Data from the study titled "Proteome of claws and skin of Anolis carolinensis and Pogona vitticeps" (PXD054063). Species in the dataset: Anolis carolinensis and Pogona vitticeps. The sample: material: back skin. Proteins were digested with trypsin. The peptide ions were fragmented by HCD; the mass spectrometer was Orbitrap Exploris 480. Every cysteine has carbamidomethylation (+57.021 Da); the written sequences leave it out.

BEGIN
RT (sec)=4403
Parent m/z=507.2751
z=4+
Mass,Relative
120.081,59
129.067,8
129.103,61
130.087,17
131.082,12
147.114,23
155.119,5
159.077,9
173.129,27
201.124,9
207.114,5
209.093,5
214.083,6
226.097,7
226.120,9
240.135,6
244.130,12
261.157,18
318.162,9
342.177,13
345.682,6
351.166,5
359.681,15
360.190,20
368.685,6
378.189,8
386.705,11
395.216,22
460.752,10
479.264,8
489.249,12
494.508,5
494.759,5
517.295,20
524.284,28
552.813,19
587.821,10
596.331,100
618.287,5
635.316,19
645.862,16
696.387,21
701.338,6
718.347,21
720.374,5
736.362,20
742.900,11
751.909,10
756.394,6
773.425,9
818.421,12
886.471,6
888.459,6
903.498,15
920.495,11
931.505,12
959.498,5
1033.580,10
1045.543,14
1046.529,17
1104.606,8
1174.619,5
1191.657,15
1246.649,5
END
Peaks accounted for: 120.081 = immonium F; 129.103 = y1-H2O; 130.087 = y1-NH3; 131.082 = y2++; 147.114 = y1; 159.077 = SA internal; 173.129 = TV-CO internal; 201.124 = TV internal; 244.130 = y2-NH3; 261.157 = y2; 318.162 = b6++; 342.177 = b4-H2O; 359.681 = b7-H2O++; 360.190 = b4; 368.685 = b7++; 460.752 = y7++; 489.249 = b5-H2O; 517.295 = y8++; 552.813 = y9++; 587.821 = y10-NH3++; 596.331 = y10++; 618.287 = b6-NH3; 635.316 = b6; 645.862 = y11++; 696.387 = y12++; 718.347 = b7-H2O; 736.362 = b7; 751.909 = y13-NH3++; 756.394 = y6-NH3; 773.425 = y6; 818.421 = b15-NH3++; 920.495 = y7; 1033.580 = y8; 1104.606 = y9; 1174.619 = y10-NH3; 1191.657 = y10
Peptide candidates:
* KGSSFQTVSALFRENLNK: 99%
Modifications: none
Molecular formula: C89H144N26O28
Mass error: +3.4 ppm
Share of listed intensity explained: 73%
Cleavages seen: 10 of 17